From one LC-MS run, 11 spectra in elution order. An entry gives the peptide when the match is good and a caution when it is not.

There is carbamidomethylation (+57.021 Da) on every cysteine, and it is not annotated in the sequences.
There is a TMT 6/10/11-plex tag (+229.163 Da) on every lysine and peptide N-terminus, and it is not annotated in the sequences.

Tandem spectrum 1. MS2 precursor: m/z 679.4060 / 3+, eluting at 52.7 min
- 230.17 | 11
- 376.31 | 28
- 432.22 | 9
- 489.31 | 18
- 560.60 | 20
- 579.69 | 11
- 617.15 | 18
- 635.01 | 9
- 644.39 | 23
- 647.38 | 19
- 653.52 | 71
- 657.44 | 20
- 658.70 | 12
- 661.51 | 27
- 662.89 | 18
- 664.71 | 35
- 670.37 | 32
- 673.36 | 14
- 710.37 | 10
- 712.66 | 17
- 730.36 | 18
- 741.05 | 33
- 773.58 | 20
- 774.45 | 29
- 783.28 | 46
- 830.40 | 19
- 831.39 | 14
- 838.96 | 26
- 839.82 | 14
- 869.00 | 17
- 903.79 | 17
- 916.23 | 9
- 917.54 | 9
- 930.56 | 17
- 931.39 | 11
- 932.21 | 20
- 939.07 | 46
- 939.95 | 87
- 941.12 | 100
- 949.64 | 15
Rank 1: ESNTTKGELQLK isolated at M+1
Reliability: 99%
Modified residues: only the fixed ones
Formula: C80[13C]12H158N19[15N]3O28
Matched intensity: 26%
Source protein: Nucleoprotein TPR (TPR, P12270)
Precursor neutral mass: 2035.196 Da (M+1 peak)
Stretches of unproven order: S2-T4, T5-K6, G7-E8
Ions assigned:
376.31 y1
489.31 y2
560.60 b6^2
644.39 b4-NH3 or b8-H2O^2
653.52 b8^2
661.51 b4
673.36 parent-H2O^3
710.37 b9^2
730.36 y4
838.96 y11^2

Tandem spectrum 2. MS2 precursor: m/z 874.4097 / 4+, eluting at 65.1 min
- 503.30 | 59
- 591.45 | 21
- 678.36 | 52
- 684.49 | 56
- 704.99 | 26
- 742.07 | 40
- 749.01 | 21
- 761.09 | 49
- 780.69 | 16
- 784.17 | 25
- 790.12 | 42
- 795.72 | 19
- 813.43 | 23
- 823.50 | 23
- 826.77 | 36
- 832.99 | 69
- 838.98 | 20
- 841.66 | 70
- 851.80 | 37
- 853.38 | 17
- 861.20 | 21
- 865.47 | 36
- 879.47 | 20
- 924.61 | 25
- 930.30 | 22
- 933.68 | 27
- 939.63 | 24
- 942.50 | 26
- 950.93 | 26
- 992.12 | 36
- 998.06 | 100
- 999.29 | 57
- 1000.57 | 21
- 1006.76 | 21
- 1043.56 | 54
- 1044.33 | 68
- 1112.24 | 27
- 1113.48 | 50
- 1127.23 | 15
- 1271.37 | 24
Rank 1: SAN(deam)GFPYREDEEGAFGEHGSQGTYSNTK
Reliability: 90%
Modified residues: deamidation on N3
Formula: C145[13C]8H222N38[15N]2O54
Matched intensity: 43%
Source protein: Microtubule-associated protein 2 (MAP2, P11137)
Precursor neutral mass: 3493.610 Da
Stretches of unproven order: S1-N3, G4-F5, P6-D10, G13-F15, G16-E17, Q21-G22, T23-Y24, T27-K28
Ions assigned:
503.30 b3
591.45 y3
678.36 y4
684.49 b10^2
704.99 y11^2
742.07 b18^3
749.01 b11^2
761.09 b19^3
790.12 b20^3
813.43 b12^2
823.50 y5-H2O
851.80 b22^3
930.30 y23^3
942.50 y6
950.93 b15^2
1006.76 b26^3
1044.33 b17^2

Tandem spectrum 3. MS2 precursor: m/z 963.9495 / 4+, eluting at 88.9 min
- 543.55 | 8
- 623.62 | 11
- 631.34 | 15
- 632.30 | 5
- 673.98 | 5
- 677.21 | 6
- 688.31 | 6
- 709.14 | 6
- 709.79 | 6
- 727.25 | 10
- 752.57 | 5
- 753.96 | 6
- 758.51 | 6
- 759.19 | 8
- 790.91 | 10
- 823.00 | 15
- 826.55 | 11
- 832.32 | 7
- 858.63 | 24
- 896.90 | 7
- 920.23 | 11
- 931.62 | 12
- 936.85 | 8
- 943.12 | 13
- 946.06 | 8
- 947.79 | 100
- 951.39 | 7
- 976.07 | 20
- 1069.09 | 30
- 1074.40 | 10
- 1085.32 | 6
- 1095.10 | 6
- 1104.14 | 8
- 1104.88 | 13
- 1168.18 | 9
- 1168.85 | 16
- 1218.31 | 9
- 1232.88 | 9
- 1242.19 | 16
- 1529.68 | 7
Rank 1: FRM(ox)DACCCAVGAAWGTECEECPKPGTK isolated at M+1
Reliability: 99%
Modified residues: oxidation on M3
Formula: C152[13C]12H258N41[15N]3O50S6
Matched intensity: 66%
Source protein: Fibrillin-2 (FBN2, P35556)
Precursor neutral mass: 3851.769 Da (M+1 peak)
Stretches of unproven order: F1-D4, A5-C8, G11-A12, P22-K23, P24-K27
Ions assigned:
543.55 y6^2
623.62 y7^2
631.34 y4
632.30 y4 M+1
673.98 b8^2
709.14 b9^2
752.57 y9^2
759.19 b10^2
823.00 b12^2
832.32 y10^2
858.63 b13^2
896.90 y11^2
947.79 y12^2
951.39 b14^2
976.07 y13^2
1069.09 y14^2
1095.10 b17^2
1104.88 y15^2
1168.85 y17^2
1218.31 y18^2
1529.68 y23^2

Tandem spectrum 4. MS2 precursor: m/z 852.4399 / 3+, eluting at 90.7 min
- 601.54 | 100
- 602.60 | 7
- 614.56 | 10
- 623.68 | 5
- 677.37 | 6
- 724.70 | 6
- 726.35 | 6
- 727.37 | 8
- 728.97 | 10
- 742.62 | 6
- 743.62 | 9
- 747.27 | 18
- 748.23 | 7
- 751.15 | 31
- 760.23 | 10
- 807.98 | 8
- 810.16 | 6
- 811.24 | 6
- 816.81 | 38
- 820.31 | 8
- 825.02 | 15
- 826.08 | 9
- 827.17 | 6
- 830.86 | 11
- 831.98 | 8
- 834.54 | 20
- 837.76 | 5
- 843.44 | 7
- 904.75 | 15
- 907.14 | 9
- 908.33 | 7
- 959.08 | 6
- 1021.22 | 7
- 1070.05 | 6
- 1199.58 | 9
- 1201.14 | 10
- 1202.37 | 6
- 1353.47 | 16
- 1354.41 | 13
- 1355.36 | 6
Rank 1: EKLGAEDPWYCPNCK isolated at M+1
Reliability: 50%
Precursor neutral mass: 2554.298 Da (M+1 peak)
Ions assigned:
601.54 b7^2
677.37 y8^2
747.27 y4
748.23 y4 M+1
834.54 y11^2
904.75 b11^2
907.14 y5
1353.47 y8
1354.41 y8 M+1

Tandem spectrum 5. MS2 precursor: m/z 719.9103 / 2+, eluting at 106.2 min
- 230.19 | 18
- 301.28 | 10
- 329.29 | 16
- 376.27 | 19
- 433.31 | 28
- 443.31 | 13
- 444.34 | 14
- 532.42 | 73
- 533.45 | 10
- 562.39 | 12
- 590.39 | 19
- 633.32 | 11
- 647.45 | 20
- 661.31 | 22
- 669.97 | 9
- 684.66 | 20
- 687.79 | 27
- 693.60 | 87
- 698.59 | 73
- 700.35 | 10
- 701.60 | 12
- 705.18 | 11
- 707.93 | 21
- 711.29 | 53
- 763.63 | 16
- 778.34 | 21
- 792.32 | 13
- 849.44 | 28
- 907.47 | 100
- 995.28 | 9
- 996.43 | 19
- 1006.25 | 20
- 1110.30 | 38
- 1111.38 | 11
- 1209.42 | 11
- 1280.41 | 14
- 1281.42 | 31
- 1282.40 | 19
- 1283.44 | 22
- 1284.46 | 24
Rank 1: VNFAMN(deam)VGK
Reliability: 99%
Modified residues: deamidation on N6
Formula: C59[13C]8H109N13[15N]2O17S
Matched intensity: 52%
Source protein: Pyruvate kinase PKM (PKM, P14618)
Precursor neutral mass: 1437.806 Da
Stretches of unproven order: none
Ions assigned:
301.28 a1
329.29 b1
376.27 y1
433.31 y2
443.31 b2
532.42 y3
533.45 y3 M+1
562.39 a3
590.39 b3
647.45 y4
661.31 b4
711.29 parent-H2O^2
778.34 y5
792.32 b5
849.44 y6
907.47 b6
996.43 y7
1110.30 y8
1111.38 y8 M+1

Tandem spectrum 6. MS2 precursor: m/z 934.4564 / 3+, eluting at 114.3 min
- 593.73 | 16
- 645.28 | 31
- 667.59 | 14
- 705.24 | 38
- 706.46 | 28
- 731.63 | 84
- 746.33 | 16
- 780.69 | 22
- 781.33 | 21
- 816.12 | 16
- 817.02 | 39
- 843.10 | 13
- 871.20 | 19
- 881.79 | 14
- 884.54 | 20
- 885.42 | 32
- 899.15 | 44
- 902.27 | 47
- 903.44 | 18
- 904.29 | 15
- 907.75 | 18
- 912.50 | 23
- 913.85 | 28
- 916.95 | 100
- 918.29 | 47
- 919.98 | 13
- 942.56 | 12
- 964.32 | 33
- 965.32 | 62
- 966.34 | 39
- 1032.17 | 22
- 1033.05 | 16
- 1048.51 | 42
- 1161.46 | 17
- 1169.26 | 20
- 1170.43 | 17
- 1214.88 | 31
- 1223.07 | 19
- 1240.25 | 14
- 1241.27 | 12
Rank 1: NRDVEETLFQVAHDPDCGDVVR isolated at M+1
Reliability: 90%
Modified residues: only the fixed ones
Formula: C115[13C]4H187N34[15N]O41S
Matched intensity: 45%
Source protein: Phosphatidate cytidylyltransferase, mitochondrial (TAMM41, Q96BW9)
Precursor neutral mass: 2800.347 Da (M+1 peak)
Stretches of unproven order: N1-L8, F9-Q10, P15-D16, C17-D19, V20-R22
Ions assigned:
593.73 b8^2
705.24 y6
731.63 b10^2
780.69 b11^2
816.12 b12^2
843.10 b5 or b20^3
885.42 b13^2
916.95 y8
942.56 b14^2
1032.17 y9
1033.05 y9 M+1
1048.51 b16^2
1169.26 y10
1170.43 y10 M+1
1214.88 b19^2
1240.25 y11
1241.27 y11 M+1

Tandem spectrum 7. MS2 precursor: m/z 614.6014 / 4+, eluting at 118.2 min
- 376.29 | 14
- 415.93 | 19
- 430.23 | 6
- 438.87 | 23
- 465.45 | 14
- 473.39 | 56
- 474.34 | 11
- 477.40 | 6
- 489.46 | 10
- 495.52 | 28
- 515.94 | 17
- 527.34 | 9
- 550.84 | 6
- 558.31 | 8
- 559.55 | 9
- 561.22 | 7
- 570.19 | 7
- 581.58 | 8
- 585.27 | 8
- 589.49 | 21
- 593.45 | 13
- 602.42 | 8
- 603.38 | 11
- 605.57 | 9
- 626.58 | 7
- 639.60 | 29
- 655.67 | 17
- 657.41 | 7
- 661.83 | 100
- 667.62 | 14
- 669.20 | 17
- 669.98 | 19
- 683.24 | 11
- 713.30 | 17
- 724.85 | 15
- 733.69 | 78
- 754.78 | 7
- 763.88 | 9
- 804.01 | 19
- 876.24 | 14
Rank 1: NSPGQYIQCFTVKPK isolated at M+1
Reliability: 99%
Modified residues: only the fixed ones
Formula: C103[13C]12H183N24[15N]3O29S
Matched intensity: 53%
Source protein: Dedicator of cytokinesis protein 1 (DOCK1, Q14185)
Precursor neutral mass: 2454.376 Da (M+1 peak)
Stretches of unproven order: N1-G4
Ions assigned:
376.29 y1
415.93 y3^2
465.45 y4^2
473.39 y2
474.34 y2 M+1
489.46 y8^3
495.52 b7^2
515.94 y5^2
559.55 b8^2
581.58 y10^3
585.27 b4
589.49 y6^2
639.60 b9^2
713.30 b5
733.69 y8^2
804.01 b12-H2O^2
876.24 b6

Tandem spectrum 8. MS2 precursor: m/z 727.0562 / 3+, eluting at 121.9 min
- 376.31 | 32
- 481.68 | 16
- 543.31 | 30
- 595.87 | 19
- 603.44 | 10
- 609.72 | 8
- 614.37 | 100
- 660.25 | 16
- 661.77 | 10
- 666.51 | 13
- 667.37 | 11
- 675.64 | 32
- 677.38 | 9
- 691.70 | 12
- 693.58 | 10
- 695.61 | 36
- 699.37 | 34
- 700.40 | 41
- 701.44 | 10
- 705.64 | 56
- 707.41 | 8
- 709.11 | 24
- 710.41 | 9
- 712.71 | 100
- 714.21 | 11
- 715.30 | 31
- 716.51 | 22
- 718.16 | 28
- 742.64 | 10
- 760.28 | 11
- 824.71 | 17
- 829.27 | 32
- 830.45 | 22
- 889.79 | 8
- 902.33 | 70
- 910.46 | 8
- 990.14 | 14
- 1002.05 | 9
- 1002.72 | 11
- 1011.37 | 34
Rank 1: LM(ox)PELPQYDQDNLK isolated at M+1
Reliability: 45%
Runners-up: LMP(ox)ELPQYDQDNLK isolated at M+1 - 25%
Precursor neutral mass: 2178.147 Da (M+1 peak)
Ions assigned under the best match:
376.31 y1
603.44 y3
609.72 b8^2
675.64 y9^2
718.16 y4
829.27 b5
830.45 b5 M+1
902.33 b13^2

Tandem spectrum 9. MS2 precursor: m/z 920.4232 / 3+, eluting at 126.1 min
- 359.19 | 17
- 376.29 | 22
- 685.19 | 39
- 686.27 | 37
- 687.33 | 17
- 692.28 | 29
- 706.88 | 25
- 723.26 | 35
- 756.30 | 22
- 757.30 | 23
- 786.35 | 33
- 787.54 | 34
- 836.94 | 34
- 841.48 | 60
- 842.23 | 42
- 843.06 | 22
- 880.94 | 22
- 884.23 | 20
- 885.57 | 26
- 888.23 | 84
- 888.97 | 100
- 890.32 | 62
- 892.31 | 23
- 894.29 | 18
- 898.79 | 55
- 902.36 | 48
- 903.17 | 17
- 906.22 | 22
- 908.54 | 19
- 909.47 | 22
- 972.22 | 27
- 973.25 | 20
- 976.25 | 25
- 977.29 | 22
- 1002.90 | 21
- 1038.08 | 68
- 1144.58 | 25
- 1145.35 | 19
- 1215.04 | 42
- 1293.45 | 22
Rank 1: DNLTLWTADN(deam)AGEEGGEAPQEPQS
Reliability: 40%
Runners-up: DN(deam)LTLWTADNAGEEGGEAPQEPQS - 30%
Precursor neutral mass: 2758.248 Da
Ions assigned under the best match:
685.19 y6
756.30 y7
786.35 b5
880.94 b14^2
909.47 b15^2
972.22 b6
973.25 b6 M+1
1002.90 b17^2
1038.08 b18^2
1144.58 b8
1215.04 b21^2

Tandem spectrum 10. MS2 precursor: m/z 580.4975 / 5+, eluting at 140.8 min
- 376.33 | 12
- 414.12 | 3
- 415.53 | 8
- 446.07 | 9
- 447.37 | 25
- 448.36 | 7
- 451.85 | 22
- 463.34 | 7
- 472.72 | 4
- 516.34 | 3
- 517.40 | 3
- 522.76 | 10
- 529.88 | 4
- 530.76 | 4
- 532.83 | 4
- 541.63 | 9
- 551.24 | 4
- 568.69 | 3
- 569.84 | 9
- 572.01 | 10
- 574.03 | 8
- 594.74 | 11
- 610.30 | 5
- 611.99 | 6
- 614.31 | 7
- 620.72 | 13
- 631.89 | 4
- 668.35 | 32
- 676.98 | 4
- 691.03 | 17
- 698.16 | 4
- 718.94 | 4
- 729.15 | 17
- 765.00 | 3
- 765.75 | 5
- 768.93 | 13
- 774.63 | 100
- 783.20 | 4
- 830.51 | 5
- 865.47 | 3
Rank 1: LRFPAEDEFPDLSAHN(deam)NHMAK
Reliability: 50%
Runners-up: LRFPAEDEFPDLSAHNN(deam)HMAK - 40%
Source protein: Creatine kinase B-type (CKB, P12277)
Precursor neutral mass: 2897.451 Da
Ions assigned under the best match:
376.33 y1
415.53 y5^2
447.37 y2
448.36 y2 M+1
451.85 y10^3
594.74 b8^2
676.98 y10^2
691.03 b16^3
830.51 b12^2

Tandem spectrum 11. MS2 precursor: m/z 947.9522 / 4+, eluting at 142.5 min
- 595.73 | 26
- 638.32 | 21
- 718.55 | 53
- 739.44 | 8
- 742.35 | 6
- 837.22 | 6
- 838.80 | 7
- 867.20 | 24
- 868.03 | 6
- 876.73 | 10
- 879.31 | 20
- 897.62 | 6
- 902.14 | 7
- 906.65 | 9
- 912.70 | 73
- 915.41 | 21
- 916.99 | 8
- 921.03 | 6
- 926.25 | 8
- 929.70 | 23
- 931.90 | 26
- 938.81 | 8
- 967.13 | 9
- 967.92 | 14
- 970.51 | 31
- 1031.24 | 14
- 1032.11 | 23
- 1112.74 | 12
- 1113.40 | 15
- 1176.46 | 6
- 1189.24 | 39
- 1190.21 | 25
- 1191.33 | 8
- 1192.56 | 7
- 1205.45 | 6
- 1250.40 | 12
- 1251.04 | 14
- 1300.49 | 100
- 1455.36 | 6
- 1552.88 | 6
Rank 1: KAESQCLCPSGWAGAYCDVPNVSCDIAASR isolated at M+1
Reliability: 90%
Modified residues: only the fixed ones
Formula: C153[13C]8H253N43[15N]2O52S4
Matched intensity: 47%
Source protein: Neurogenic locus notch homolog protein 2 (NOTCH2, Q04721)
Precursor neutral mass: 3787.780 Da (M+1 peak)
Stretches of unproven order: K1-L7, P9-G11, G14-Y16, C17-D18, P20-V22, S23-R30
Ions assigned:
638.32 b7^2
718.55 b8^2
838.80 b11^2
879.31 y8
931.90 b12^2
967.92 b13^2
1113.40 b16^2
1189.24 y11
1190.21 y11 M+1
1251.04 b18^2
1300.49 b19^2
1455.36 b22^2

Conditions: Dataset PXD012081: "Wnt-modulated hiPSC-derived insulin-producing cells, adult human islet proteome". The sample was obtained from Homo sapiens. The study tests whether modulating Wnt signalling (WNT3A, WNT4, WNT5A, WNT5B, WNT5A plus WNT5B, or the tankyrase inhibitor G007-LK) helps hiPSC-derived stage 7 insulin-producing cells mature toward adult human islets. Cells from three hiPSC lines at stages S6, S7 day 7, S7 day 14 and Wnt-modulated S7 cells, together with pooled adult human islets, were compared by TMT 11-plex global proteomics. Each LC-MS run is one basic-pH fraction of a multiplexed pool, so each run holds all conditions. Conditions of this sample: run type: fraction series; material: hiPSC-derived pancreatic endocrine cells and adult pancreatic islets (mixed in TMT pool); extract: basic pH reversed-phase peptide fraction. Digestion of the proteins employed trypsin. The instrument was Orbitrap Fusion, and the fragmentation method was CID. Expect fragment mass errors of up to 0.5 m/z.